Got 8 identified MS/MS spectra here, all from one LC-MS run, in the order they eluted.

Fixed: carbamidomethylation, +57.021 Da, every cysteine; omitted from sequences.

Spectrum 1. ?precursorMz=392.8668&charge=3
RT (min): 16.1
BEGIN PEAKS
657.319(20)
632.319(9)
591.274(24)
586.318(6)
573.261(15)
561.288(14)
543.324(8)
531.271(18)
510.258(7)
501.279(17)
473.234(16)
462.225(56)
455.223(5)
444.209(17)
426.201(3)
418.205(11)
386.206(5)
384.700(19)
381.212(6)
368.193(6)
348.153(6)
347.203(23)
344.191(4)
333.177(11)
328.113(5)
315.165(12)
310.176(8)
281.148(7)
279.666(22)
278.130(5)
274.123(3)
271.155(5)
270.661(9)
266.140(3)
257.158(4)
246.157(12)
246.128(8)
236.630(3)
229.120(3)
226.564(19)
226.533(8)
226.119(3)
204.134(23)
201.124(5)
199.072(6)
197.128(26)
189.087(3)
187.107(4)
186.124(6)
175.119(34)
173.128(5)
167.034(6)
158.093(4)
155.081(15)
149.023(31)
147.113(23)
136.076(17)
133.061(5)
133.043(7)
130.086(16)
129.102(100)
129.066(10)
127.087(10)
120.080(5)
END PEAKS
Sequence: GAKESIEDTAR
How sure: 0.99
Mass error: +0.3 ppm | Backbone bonds with an ion: 9 of 10 | Source protein: Ornithine carbamoyltransferase (argF, H9UC34) | Position in protein: 86-96 | Peptide ends: one end was not made by the enzyme | Residues whose order the peaks leave open: G1-A2
Fragment assignments:
mz,ion
175.119,y1
246.157,y2
347.203,y3
462.225,y4
591.274,y5
129.066,b2
257.158,b3
386.206,b4
473.234,b5
586.318,b6
158.093,y1-NH3
573.261,y5-H2O
120.080,b3-H2O++
368.193,b4-H2O
455.223,b5-H2O

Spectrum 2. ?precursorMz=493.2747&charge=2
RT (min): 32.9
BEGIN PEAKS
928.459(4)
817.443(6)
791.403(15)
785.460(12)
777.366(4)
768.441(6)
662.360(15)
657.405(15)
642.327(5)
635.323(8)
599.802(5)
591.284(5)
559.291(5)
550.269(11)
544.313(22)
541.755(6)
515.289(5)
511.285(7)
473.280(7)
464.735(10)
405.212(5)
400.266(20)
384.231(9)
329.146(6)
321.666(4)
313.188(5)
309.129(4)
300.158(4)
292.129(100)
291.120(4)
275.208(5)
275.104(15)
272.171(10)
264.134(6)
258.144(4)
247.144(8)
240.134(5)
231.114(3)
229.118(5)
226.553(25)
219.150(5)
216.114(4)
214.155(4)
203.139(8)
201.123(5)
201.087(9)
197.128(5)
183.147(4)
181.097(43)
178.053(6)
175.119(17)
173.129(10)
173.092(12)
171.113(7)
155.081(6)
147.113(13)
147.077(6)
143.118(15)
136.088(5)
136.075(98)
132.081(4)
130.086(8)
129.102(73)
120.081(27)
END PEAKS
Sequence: AEQIANALR
How sure: 0.85
Could also be: something unlisted (0.15)
Mass error: -0.4 ppm | Backbone bonds with an ion: 5 of 8 | Source protein: ClpP class periplasmic serine protease (Ferpe_1168, H9UCM2) | Position in protein: 105-113 | Peptide ends: one end was not made by the enzyme | Residues whose order the peaks leave open: A1-E2, N6-L8
Fragment assignments:
mz,ion
175.119,y1
473.280,y4
544.313,y5
657.405,y6
785.460,y7
201.087,b2
329.146,b3
768.441,y7-NH3
173.092,a2

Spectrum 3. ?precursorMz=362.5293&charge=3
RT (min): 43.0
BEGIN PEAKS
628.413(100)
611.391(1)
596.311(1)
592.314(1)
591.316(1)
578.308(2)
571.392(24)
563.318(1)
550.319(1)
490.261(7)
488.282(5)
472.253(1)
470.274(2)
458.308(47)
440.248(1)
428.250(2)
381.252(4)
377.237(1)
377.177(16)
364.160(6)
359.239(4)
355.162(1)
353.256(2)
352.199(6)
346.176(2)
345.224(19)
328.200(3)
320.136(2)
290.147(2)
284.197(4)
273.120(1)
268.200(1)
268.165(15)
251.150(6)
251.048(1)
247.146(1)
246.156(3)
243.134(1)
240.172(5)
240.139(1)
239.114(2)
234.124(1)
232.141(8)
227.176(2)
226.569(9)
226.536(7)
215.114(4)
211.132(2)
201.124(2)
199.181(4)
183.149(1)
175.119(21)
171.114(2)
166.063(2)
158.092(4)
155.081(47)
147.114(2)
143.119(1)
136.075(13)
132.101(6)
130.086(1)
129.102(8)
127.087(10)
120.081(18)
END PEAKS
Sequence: IHTPFLSDR
How sure: 0.99
Mass error: -0.4 ppm | Backbone bonds with an ion: 6 of 8 | Source protein: D-Lysine 5,6-aminomutase alpha subunit (Ferpe_0545, H9UAZ0) | Position in protein: 416-424 | Peptide ends: one end was not made by the enzyme | Residues whose order the peaks leave open: I1-H2, P4-F5
Fragment assignments:
mz,ion
175.119,y1
290.147,y2
377.177,y3
490.261,y4
251.150,b2
352.199,b3
158.092,y1-NH3
273.120,y2-NH3
472.253,y4-H2O
578.308,b5-H2O
120.081,Imm-F

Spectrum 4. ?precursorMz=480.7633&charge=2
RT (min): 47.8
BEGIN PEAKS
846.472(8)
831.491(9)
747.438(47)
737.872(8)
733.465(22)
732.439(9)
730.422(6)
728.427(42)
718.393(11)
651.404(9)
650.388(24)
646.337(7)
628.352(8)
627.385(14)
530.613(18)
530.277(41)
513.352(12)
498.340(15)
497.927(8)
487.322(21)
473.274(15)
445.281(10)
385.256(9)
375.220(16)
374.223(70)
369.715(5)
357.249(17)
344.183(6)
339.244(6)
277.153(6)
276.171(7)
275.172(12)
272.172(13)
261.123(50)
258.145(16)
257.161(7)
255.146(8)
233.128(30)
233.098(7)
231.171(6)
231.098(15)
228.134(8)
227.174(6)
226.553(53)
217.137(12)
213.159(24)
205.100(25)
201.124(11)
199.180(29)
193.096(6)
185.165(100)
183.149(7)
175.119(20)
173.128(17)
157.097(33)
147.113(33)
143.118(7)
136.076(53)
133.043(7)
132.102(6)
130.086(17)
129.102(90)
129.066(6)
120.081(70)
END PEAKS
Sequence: TMTEIIPR
How sure: 0.90
Mass error: +1.1 ppm | Backbone bonds with an ion: 6 of 7 | Source protein: CRISPR-associated protein, Cmr4 family (Ferpe_1534, H9UDK9) | Position in protein: 204-211 | Peptide ends: one end was not made by the enzyme | Residues whose order the peaks leave open: T1-M2
Fragment assignments:
mz,ion
175.119,y1
272.172,y2
385.256,y3
498.340,y4
627.385,y5
728.427,y6
233.098,b2
255.146,y2-NH3
205.100,a2

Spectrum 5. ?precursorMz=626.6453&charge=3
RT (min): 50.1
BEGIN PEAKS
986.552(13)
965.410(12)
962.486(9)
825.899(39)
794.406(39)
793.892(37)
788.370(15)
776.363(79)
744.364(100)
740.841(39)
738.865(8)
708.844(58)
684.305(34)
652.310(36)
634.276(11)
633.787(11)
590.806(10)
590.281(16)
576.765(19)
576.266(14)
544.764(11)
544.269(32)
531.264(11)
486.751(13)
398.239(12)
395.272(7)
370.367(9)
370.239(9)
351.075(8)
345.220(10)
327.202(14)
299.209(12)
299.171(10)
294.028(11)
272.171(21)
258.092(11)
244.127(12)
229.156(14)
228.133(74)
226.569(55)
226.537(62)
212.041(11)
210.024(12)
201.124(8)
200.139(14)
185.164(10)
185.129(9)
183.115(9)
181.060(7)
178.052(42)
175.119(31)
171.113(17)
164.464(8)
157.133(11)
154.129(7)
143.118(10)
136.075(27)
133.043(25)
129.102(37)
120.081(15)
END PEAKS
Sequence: GGIVAITDDRCM[+15.9949]VEVAR
How sure: 0.99
Mass error: +0.3 ppm | Backbone bonds with an ion: 7 of 16 | Source protein: NADH:ubiquinone oxidoreductase, NADH-binding (51 kD) subunit (Ferpe_0861, H9UBT2) | Position in protein: 465-481 | Peptide ends: one end was not made by the enzyme | Residues whose order the peaks leave open: G1-I3, T7-D8, D9-E14, V15-A16
Fragment assignments:
mz,ion
175.119,y1
345.220,y3
576.266,y9++
684.305,y11++
740.841,y12++
776.363,y13++
825.899,y14++
228.133,b3
327.202,b4
398.239,b5
544.269,y9-CH4SO++
708.844,y12-CH4SO++
744.364,y13-CH4SO++
200.139,a3
299.209,a4
133.043,Imm-C(cam)
576.765,y9++ iso1

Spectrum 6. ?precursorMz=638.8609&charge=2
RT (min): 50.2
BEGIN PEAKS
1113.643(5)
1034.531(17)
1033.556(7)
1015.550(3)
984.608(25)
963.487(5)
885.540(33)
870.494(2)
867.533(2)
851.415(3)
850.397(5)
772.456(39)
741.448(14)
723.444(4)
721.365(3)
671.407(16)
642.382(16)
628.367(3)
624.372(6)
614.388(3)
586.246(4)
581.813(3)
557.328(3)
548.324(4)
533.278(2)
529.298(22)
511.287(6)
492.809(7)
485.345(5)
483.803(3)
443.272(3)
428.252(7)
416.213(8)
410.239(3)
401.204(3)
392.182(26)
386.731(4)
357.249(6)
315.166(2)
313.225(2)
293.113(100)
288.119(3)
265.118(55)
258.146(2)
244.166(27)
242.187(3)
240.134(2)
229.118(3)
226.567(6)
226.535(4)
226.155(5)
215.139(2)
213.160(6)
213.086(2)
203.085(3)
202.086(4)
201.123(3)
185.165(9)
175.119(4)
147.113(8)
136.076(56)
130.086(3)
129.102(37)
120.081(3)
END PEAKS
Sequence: YEVLTGEKLPK
How sure: 0.99
Mass error: -0.2 ppm | Backbone bonds with an ion: 10 of 10 | Source protein: Hydrogenase, Fe-only (Ferpe_0292, H9UA90) | Position in protein: 433-443 | Peptide ends: one end was not made by the enzyme | Residues whose order the peaks leave open: none
Fragment assignments:
mz,ion
147.113,y1
244.166,y2
357.249,y3
485.345,y4
614.388,y5
671.407,y6
772.456,y7
386.731,y7++
885.540,y8
443.272,y8++
984.608,y9
492.809,y9++
1113.643,y10
557.328,y10++
293.113,b2
392.182,b3
1033.556,b9
129.102,y1-H2O
130.086,y1-NH3
226.155,y2-H2O
867.533,y8-H2O
483.803,y9-H2O++
548.324,y10-H2O++
1015.550,b9-H2O
265.118,a2
185.165,VL-CO internal
201.123,EV-CO internal
213.160,VL internal
215.139,LT internal
229.118,EV internal
240.134,EK-H2O internal
242.187,KL internal
258.146,EK internal
288.119,TGE internal
315.166,GEK internal
401.204,LTGE internal
416.213,TGEK internal
428.252,GEKL internal
136.076,Imm-Y

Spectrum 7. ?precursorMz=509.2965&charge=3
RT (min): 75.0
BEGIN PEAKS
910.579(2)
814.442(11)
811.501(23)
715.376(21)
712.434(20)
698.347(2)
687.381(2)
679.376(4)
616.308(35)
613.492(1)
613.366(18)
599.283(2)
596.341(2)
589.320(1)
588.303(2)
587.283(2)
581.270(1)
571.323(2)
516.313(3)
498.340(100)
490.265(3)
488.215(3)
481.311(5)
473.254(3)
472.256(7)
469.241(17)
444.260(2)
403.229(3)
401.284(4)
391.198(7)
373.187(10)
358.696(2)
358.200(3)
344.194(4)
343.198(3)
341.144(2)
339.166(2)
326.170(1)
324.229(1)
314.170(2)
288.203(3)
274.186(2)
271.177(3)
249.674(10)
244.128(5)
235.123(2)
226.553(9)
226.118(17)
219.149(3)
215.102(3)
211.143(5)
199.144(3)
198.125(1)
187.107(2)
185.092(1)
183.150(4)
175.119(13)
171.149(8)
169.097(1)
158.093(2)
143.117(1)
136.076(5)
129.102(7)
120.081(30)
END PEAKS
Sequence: KDPQFVVVDPLLR
How sure: 0.99
Mass error: +0.8 ppm | Backbone bonds with an ion: 10 of 12 | Peptide ends: one end was not made by the enzyme | Residues whose order the peaks leave open: K1-D2, P3-Q4
Fragment assignments:
mz,ion
175.119,y1
288.203,y2
401.284,y3
498.340,y4
249.674,y4++
613.366,y5
712.434,y6
811.501,y7
910.579,y8
244.128,b2
469.241,b4
235.123,b4++
616.308,b5
715.376,b6
814.442,b7
158.093,y1-NH3
271.177,y2-NH3
481.311,y4-NH3
596.341,y5-NH3
226.118,b2-H2O
599.283,b5-NH3
698.347,b6-NH3
687.381,a6
171.149,VV-CO internal
183.150,PL-CO internal
187.107,VD-CO internal
199.144,VV internal
211.143,PL internal
215.102,VD internal
314.170,VVD internal
324.229,PLL internal
326.170,DPL internal
341.144,DPQ internal
373.187,PQF internal
472.256,PQFV internal
488.215,DPQF internal
571.323,PQFVV internal
120.081,Imm-F

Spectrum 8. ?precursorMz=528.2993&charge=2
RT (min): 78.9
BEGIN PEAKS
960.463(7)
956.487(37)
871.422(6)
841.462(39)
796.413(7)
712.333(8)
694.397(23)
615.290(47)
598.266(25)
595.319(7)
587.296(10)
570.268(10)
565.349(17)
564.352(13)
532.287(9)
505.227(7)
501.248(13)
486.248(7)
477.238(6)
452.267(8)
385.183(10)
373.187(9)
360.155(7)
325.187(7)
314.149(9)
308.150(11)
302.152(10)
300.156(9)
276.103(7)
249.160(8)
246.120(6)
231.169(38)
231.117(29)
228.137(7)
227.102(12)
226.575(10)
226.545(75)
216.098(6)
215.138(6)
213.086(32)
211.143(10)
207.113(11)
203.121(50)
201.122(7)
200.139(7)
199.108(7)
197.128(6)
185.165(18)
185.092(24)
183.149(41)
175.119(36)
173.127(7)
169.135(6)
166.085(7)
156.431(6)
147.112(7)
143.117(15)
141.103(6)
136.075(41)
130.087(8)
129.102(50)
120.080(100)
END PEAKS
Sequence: MVAAGANPILV
How sure: 0.99
Mass error: -0.4 ppm | Backbone bonds with an ion: 7 of 10 | Source protein: Chaperonin GroEL (groEL, H9U9J6) | Position in protein: 105-115 | Peptide ends: one end was not made by the enzyme | Residues whose order the peaks leave open: M1-V2, G5-A6, L10-V11
Fragment assignments:
mz,ion
231.169,y2
231.117,b2
302.152,b3
373.187,b4
501.248,b6
615.290,b7
712.333,b8
598.266,b7-NH3
203.121,a2
587.296,a7
325.187,NPI internal

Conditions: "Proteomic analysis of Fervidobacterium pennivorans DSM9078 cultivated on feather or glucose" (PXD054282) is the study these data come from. The material is from Fervidobacterium pennivorans DSM 9078. The sample: strain: DSM 9078; genome: CP003260. Proteolysis was carried out with trypsin. Instrument = Orbitrap Exploris 480.